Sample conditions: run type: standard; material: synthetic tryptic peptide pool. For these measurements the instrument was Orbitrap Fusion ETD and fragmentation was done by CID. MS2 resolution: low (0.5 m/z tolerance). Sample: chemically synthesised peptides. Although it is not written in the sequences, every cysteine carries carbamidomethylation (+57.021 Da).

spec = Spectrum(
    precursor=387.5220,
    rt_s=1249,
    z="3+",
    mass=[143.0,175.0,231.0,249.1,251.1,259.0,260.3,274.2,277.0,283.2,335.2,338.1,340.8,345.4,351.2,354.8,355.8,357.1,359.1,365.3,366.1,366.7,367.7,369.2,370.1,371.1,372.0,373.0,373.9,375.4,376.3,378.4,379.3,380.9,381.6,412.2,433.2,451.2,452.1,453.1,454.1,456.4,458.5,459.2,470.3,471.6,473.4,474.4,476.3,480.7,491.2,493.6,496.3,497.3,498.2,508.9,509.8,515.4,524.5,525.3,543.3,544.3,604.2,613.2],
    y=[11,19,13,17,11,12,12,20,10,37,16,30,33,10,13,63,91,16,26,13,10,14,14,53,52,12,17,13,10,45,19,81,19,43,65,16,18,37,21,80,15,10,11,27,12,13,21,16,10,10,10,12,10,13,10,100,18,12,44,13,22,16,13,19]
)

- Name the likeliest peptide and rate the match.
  {"IHSLPCDYR": 0.99}

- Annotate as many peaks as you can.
  175.0: y1
251.1: b2
338.1: y2 or b3
354.8: b6 2+
355.8: y5 2+
381.6: precursor-H2O 3+
412.2: y6 2+ or b7 2+
451.2: b4
453.1: y3
454.1: y3 M+1
493.6: b8 2+
524.5: y8 2+
613.2: y4

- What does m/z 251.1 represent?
  m/z 251.1 = b2; the first 2 residues (IH), charge 1+.

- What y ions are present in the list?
  y1, y3, y4, y5 and y8.